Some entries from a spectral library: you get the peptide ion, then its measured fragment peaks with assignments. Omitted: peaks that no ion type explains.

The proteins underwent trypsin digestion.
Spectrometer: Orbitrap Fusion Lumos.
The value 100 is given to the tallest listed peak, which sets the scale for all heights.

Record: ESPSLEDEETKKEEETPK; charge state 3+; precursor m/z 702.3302
102.055 2 a1+
129.102 10 y1-H2O+
147.113 4 y1+
157.097 12 internal SP-CO
167.081 5 internal SP-H2O
173.128 3 internal SL-CO
185.092 10 internal SP
189.087 9 a2+
199.071 6 b2-H2O+
201.123 2 internal SL
217.082 4 b2+
226.155 6 y2-H2O+
230.150 2 internal TK
243.133 2 internal LE
244.165 25 y2+
280.165 4 internal PSL-H2O
296.124 2 b3-H2O+
298.177 2 internal PSL
345.213 6 y3+
383.157 3 b4-H2O+
427.219 3 internal PSLE
474.255 2 y4+
494.770 2 y8++
542.246 2 internal PSLED
603.298 3 y5+
665.332 3 y11-H2O++
722.844 3 y12-H2O++
844.409 2 y14-NH3++
860.429 11 y7+
935.955 3 y16-H2O++
988.522 4 y8+
1089.579 8 y9+
1218.604 2 y10+
1347.665 9 y11+
1462.697 2 y12+
1573.713 14 y13-H2O+
1591.728 39 y13+
1704.814 37 y14+
1773.834 12 y15-H2O+
1791.842 70 y15+
1870.890 8 y16-H2O+
1888.899 100 y16+
Confidence in the match: 99%